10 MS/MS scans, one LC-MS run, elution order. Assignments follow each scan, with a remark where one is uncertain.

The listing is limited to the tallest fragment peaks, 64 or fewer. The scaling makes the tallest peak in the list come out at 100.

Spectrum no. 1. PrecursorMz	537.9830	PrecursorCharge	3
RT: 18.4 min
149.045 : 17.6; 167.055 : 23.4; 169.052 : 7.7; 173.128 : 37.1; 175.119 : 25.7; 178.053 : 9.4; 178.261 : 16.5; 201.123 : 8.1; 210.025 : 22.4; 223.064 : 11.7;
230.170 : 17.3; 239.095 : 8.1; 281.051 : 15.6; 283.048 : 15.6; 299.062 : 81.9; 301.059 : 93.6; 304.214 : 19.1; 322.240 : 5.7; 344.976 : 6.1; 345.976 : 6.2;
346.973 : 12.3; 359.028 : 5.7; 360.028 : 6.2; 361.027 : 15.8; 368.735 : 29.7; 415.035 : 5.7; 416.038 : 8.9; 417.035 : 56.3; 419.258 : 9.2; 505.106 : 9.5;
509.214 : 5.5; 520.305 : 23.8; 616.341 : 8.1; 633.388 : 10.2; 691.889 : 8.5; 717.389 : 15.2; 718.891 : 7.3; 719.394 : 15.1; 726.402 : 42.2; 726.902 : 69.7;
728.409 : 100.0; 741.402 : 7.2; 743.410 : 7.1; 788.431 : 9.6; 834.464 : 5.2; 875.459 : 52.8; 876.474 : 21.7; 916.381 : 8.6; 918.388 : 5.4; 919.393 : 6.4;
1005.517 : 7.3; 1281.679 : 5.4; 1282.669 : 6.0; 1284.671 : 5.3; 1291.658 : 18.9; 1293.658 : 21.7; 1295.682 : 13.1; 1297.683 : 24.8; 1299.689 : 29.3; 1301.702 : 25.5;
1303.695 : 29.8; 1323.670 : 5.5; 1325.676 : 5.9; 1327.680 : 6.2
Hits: {"(tmtpro)-NTLQDEK(tmtpro)R": "probable"}
Mods: a TMTpro tag on the N-terminus and a TMTpro tag on K7 | Elemental formula: C56[13C]14H120N16[15N]4O22 | Protein: Myosin-11 (Myh11, O08638) | Position in protein: 1725-1732 | Residues the ladder does not order: Q4-D5
Annotated peaks: y1 = 175.119 | y2(2+) = 304.214 | y3(2+) = 368.735 | b1 = 419.258 | b2 = 520.305 | b3 = 633.388 | y4-NH3 = 834.464 | b5 = 876.474 | b6 = 1005.517

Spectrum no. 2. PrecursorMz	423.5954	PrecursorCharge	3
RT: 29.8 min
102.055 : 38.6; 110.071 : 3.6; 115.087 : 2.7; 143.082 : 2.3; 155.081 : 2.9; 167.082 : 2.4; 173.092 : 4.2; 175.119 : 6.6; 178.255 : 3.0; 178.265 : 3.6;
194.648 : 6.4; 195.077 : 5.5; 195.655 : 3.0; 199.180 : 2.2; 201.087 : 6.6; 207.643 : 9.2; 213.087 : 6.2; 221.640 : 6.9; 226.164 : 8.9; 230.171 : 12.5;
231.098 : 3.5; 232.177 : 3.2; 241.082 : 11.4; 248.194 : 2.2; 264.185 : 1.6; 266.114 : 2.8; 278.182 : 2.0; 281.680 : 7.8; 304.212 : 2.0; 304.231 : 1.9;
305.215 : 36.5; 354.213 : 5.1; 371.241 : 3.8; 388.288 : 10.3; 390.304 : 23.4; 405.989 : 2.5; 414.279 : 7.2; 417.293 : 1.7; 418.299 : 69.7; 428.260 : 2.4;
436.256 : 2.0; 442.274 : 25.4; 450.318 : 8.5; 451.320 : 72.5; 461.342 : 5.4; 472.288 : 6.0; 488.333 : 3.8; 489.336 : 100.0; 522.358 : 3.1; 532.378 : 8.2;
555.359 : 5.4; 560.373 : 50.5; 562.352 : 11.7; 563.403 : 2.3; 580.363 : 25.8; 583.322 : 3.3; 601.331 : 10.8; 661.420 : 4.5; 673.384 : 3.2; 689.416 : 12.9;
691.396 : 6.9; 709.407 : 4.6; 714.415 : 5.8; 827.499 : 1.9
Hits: {"(tmtpro)-HLIETPVR": "probable"}
Mods: a TMTpro tag on the N-terminus | Elemental formula: C51[13C]7H98N14[15N]2O15 | Protein: Heat shock protein beta-3 (Hspb3, Q9QZ57) | Position in protein: 8-15 | Residues the ladder does not order: P6-V7
Annotated peaks: imm(E) = 102.055 | imm(H) = 110.071 | y1 = 175.119 | b1(2+) = 221.640 | b2(2+) = 278.182 | cleaved tag = 305.215 | y3-NH3 = 354.213 | y3 = 371.241 | a1 = 414.279 | b1 = 442.274 | y4 = 472.288 | b2 = 555.359 | y5-H2O = 583.322 | y5 = 601.331 | y6 = 714.415 | y7 = 827.499

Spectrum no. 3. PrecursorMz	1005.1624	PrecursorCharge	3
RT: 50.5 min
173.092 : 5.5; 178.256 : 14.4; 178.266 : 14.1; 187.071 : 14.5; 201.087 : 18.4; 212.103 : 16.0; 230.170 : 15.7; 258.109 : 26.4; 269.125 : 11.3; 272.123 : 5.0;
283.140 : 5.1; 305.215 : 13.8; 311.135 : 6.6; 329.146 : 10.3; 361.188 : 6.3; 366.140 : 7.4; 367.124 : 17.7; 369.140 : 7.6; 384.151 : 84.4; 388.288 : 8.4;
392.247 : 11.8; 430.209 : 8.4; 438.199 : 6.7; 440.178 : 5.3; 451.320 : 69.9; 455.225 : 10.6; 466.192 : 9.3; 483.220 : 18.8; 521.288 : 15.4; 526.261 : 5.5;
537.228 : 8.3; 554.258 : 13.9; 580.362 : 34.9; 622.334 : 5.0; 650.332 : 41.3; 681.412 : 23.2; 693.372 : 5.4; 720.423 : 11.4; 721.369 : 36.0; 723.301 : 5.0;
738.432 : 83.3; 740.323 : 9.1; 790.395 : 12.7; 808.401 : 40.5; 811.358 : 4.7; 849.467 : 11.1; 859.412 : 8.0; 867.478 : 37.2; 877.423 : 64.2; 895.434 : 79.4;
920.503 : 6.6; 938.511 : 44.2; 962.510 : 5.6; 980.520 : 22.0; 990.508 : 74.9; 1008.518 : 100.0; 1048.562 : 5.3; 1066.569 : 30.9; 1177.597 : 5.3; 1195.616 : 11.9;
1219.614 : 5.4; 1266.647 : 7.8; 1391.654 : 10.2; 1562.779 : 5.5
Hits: {"(tmtpro)-SEEASSLPNGDVAGEAEGAAEGTEK(tmtpro)": "confident"}
Mods: a TMTpro tag on the N-terminus and a TMTpro tag on K25 | Elemental formula: C112[13C]14H203N29[15N]4O51 | Protein: SH3 domain-binding glutamic acid-rich protein (Sh3bgr, Q9WUZ7) | Position in protein: 108-132 | Residues the ladder does not order: P8-N9, G10-D11, V12-E15, G18-A19
Annotated peaks: EA-CO internal = 173.092 | GE internal = 187.071 | EA internal = 201.087 | PN internal = 212.103 | AGE internal = 258.109 | PNG internal = 269.125 | GDV internal = 272.123 | cleaved tag = 305.215 | AGEA internal = 329.146 | PNGD internal = 384.151 | b1 = 392.247 | y1 = 451.320 | PNGDV internal = 483.220 | b2 = 521.288 | PNGDVA internal = 554.258 | y2 = 580.362 | a3 = 622.334 | b3 = 650.332 | y3 = 681.412 | a4 = 693.372 | y4-H2O = 720.423 | b4 = 721.369 | y4 = 738.432 | b5-H2O = 790.395 | b5 = 808.401 | y5-H2O = 849.467 | y5 = 867.478 | b6-H2O = 877.423 | b6 = 895.434 | y6-H2O = 920.503 | y6 = 938.511 | a7 = 980.520 | b7-H2O = 990.508 | b7 = 1008.518 | y8-H2O = 1048.562 | y8 = 1066.569 | y9-H2O = 1177.597 | y9 = 1195.616 | b9 = 1219.614 | y10 = 1266.647 | b11 = 1391.654

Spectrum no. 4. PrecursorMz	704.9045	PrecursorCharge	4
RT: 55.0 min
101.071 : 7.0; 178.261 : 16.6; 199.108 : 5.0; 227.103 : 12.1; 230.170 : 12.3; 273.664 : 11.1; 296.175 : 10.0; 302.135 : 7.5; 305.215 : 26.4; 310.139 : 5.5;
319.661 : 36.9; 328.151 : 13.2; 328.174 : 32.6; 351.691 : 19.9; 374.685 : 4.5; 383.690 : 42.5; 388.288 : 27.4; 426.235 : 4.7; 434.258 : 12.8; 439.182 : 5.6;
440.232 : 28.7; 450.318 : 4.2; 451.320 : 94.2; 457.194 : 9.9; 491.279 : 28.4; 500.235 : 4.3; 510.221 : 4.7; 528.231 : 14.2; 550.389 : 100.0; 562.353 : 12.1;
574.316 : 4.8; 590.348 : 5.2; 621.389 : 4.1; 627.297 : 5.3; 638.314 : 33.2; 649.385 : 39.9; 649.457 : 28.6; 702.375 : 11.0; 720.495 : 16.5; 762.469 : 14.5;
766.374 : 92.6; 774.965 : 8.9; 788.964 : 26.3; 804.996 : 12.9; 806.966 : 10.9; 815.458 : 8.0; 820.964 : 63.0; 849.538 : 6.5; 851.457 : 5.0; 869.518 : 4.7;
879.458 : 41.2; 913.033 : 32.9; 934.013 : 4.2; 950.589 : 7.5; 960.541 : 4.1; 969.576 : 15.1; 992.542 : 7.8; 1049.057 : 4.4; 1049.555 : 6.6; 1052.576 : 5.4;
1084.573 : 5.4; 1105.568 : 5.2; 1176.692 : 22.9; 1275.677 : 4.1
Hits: {"(tmtpro)-EGM(ox)QLISEK(tmtpro)PETEAVVK(tmtpro)": "confident"}
Mods: a TMTpro tag on the N-terminus, oxidation on M3, a TMTpro tag on K9 and a TMTpro tag on K17 | Elemental formula: C105[13C]21H213N23[15N]6O39S | Protein: Spectrin beta chain, non-erythrocytic 1 (Sptbn1, Q62261) | Position in protein: 1336-1352 | Residues the ladder does not order: P10-E11
Annotated peaks: imm(Q) = 101.071 | PE-CO internal = 199.108 | PE internal = 227.103 | TEA internal = 302.135 | cleaved tag = 305.215 | PET-H2O internal = 310.139 | PET internal = 328.151 | b1 = 434.258 | y1 = 451.320 | PETE internal = 457.194 | b2 = 491.279 | PETEA internal = 528.231 | y2 = 550.389 | EK(tmtpro) internal = 562.353 | b3-CH4SO = 574.316 | PETEAV internal = 627.297 | b3 = 638.314 | SEK(tmtpro) internal = 649.385 | y3 = 649.457 | b4-CH4SO = 702.375 | y4 = 720.495 | ISEK(tmtpro) internal = 762.469 | b4 = 766.374 | y9(2+) = 804.996 | b5-CH4SO = 815.458 | b9(2+) = 820.964 | y5 = 849.538 | y10(2+) = 869.518 | b5 = 879.458 | y11(2+) = 913.033 | b11(2+) = 934.013 | y6 = 950.589 | y12(2+) = 969.576 | b6 = 992.542 | b13(2+) = 1049.057 | b13(2+) isotope = 1049.555 | b14(2+) = 1084.573 | y8 = 1176.692

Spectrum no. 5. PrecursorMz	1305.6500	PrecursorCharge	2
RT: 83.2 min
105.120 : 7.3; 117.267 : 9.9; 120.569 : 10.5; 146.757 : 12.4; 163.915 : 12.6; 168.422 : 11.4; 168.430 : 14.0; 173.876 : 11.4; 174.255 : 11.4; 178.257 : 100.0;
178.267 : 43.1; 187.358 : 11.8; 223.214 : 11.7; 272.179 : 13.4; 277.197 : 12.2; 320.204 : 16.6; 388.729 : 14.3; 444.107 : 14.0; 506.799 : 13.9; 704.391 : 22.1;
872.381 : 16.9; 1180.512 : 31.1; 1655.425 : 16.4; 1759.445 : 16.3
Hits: {"(tmtpro)-LDGNPLTQSSLPPDMYEC(cam)LR": "possible"}
Annotated peaks: b4 = 704.391 | y9 = 1180.512

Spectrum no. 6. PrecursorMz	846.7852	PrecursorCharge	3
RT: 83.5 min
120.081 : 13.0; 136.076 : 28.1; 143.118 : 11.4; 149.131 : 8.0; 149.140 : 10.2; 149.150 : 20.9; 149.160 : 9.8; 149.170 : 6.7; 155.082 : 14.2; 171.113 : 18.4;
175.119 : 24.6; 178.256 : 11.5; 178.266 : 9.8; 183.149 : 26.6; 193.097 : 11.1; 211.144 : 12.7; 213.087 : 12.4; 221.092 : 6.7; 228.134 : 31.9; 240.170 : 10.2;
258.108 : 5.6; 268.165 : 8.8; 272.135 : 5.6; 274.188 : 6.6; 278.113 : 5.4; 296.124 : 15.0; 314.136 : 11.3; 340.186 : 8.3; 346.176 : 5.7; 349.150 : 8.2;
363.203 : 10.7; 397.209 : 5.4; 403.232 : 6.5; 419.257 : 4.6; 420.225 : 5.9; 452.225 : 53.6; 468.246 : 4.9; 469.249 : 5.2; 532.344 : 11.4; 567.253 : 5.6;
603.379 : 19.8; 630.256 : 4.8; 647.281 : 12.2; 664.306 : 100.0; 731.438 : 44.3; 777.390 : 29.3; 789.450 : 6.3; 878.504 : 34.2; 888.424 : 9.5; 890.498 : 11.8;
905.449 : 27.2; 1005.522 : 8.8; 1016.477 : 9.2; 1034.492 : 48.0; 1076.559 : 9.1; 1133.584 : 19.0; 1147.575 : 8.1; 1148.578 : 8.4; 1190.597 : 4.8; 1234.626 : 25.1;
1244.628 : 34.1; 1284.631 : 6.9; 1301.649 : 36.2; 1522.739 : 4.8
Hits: {"(tmtpro)-NLAQFPDTITGADTSSLVEVR": "confident"}
Mods: a TMTpro tag on the N-terminus | Elemental formula: C104[13C]7H181N27[15N]2O38 | Protein: Ephrin type-A receptor 4 (Epha4, Q03137) | Position in protein: 210-230 | Residues the ladder does not order: P6-I9, S15-V18
Annotated peaks: imm(F) = 120.081 | y1 = 175.119 | y2 = 274.188 | PDT-H2O internal = 296.124 | PDT internal = 314.136 | y3 = 403.232 | b1 = 419.257 | b2 = 532.344 | b3 = 603.379 | b4 = 731.438 | y7 = 789.450 | b5 = 878.504 | y8 = 890.498 | y9 = 1005.522 | y10 = 1076.559 | y11 = 1133.584 | y12 = 1234.626

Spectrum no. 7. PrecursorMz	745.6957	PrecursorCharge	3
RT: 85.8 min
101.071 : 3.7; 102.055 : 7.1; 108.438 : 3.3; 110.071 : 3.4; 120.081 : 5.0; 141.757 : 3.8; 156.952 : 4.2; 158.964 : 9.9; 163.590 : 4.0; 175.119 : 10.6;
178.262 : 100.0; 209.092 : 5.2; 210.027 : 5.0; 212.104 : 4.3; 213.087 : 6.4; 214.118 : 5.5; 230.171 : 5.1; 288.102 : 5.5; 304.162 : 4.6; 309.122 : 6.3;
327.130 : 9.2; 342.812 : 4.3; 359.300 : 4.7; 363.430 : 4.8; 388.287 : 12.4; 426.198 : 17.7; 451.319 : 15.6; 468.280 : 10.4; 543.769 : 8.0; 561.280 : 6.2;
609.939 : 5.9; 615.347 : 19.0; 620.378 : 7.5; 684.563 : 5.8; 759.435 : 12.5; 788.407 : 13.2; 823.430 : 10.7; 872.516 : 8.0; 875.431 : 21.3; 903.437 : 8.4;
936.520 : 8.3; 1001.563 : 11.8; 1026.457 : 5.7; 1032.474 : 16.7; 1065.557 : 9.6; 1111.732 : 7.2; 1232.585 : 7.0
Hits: {"(tmtpro)-YFMEQTVEDNLAWER": "confident"}
Mods: a TMTpro tag on the N-terminus | Elemental formula: C94[13C]7H148N22[15N]2O31S | Protein: Myomesin 2 (Myom2, Q14BI5) | Position in protein: 129-143 | Residues the ladder does not order: M3-E4, T6-V7, N10-L11, A12-W13
Annotated peaks: imm(Q) = 101.071 | imm(E) = 102.055 | imm(F) = 120.081 | y1 = 175.119 | y2 = 304.162 | b1 = 468.280 | y4 = 561.280 | b2 = 615.347 | y6 = 788.407 | b4 = 875.431 | y7 = 903.437 | y8 = 1032.474 | y10 = 1232.585

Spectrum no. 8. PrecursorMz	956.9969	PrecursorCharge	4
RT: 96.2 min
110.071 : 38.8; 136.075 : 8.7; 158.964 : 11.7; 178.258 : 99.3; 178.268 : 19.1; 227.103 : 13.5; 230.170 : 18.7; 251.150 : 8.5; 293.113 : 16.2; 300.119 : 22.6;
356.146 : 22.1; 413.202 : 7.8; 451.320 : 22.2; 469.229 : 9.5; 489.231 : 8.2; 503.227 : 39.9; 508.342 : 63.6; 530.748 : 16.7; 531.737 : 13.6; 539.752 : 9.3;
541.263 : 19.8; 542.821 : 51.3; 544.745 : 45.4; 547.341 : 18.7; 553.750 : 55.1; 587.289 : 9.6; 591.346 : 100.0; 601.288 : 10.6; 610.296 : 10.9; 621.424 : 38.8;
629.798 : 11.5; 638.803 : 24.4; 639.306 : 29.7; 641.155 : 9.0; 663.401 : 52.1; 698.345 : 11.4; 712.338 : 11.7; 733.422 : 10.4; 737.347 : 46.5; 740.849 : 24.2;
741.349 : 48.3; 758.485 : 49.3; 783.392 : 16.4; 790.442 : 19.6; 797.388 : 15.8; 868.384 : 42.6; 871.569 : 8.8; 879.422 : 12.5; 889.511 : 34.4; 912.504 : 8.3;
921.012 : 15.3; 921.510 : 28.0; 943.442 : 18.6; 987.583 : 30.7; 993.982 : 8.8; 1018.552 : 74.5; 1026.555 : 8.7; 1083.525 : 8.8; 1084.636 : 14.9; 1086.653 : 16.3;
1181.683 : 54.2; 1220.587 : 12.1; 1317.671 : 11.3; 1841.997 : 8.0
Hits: {"(tmtpro)-MGEDMHTIGFGIYEVPEELTGQTNIHLGK(tmtpro)": "confident"}
Mods: a TMTpro tag on the N-terminus and a TMTpro tag on K29 | Elemental formula: C157[13C]14H268N38[15N]4O52S2 | Residues the ladder does not order: M1-D4, Y13-E14, P16-Q22, T23-N24
Annotated peaks: imm(H) = 110.071 | imm(Y) = 136.075 | PEE internal = 356.146 | y1 = 451.320 | PEEL internal = 469.229 | YEVP internal = 489.231 | b6(2+) = 503.227 | y2 = 508.342 | b7-H2O(2+) = 544.745 | b7(2+) = 553.750 | b8-H2O(2+) = 601.288 | b8(2+) = 610.296 | y3 = 621.424 | b9-H2O(2+) = 629.798 | b9(2+) = 638.803 | b9(2+) isotope = 639.306 | b10(2+) = 712.338 | b4 = 737.347 | b11(2+) = 740.849 | y4 = 758.485 | b12(2+) = 797.388 | b5 = 868.384 | y5 = 871.569 | y14-NH3(2+) = 912.504 | y14(2+) = 921.012 | y14(2+) isotope = 921.510 | b14(2+) = 943.442 | y16-NH3(2+) = 1026.555 | y7 = 1086.653

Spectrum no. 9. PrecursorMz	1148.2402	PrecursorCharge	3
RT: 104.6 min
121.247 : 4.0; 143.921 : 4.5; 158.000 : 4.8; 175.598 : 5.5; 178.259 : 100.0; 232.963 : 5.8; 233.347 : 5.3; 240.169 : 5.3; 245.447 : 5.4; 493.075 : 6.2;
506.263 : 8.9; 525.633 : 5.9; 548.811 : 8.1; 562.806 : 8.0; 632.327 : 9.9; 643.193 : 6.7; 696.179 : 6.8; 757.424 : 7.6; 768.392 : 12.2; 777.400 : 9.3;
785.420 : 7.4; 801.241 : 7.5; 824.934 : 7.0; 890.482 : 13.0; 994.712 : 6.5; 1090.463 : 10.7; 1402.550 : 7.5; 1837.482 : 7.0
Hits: {"(tmtpro)-AQGSHPELSSPASILIMLTDGEPTEGETDR": "possible"}
Annotated peaks: b7(2+) = 506.263 | b8(2+) = 562.806 | a5 = 757.424 | b5-NH3 = 768.392 | b13(2+) = 777.400 | b5 = 785.420 | b14-H2O(2+) = 824.934 | b15(2+) = 890.482 | y10 = 1090.463

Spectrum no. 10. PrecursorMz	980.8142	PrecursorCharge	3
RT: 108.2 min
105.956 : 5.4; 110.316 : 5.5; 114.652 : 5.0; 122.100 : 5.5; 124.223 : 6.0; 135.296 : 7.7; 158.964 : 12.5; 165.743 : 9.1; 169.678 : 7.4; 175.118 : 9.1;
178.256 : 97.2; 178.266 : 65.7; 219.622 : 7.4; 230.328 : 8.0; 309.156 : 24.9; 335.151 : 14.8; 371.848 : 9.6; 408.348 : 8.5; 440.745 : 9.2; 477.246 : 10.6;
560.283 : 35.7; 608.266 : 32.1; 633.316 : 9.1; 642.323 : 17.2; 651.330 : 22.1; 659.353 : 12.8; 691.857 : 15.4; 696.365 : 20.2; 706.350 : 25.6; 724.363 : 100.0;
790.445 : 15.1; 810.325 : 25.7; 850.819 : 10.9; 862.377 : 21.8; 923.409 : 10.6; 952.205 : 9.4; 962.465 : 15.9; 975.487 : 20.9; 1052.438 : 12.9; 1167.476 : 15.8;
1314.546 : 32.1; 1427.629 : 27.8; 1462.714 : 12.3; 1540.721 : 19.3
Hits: {"(tmtpro)-AC(cam)STPPGPQTVLIFDELSDC(cam)LC(cam)R": "confident"}
Mods: a TMTpro tag on the N-terminus, carbamidomethylation on C2, carbamidomethylation on C20 and carbamidomethylation on C22 | Elemental formula: C119[13C]7H203N31[15N]2O41S3 | Protein: Mitochondrial intermediate peptidase (Mipep, A6H611) | Position in protein: 93-115 | Residues the ladder does not order: A1-T4, P5-G7, P8-V11, D15-E16, S18-D19, C20-L21
Annotated peaks: y1 = 175.118 | y2 = 335.151 | PPGPQ internal = 477.246 | y4 = 608.266 | a4 = 696.365 | b4-H2O = 706.350 | b4 = 724.363 | y6 = 810.325 | y7 = 923.409 | b7 = 975.487 | y9 = 1167.476 | y10 = 1314.546 | y11 = 1427.629 | y12 = 1540.721

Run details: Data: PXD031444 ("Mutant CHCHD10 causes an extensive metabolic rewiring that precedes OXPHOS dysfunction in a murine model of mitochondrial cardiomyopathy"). This one is from Mus musculus. Sample details: material: heart. Enzyme used for proteolysis: trypsin. Instrument: Orbitrap Fusion Lumos, HCD.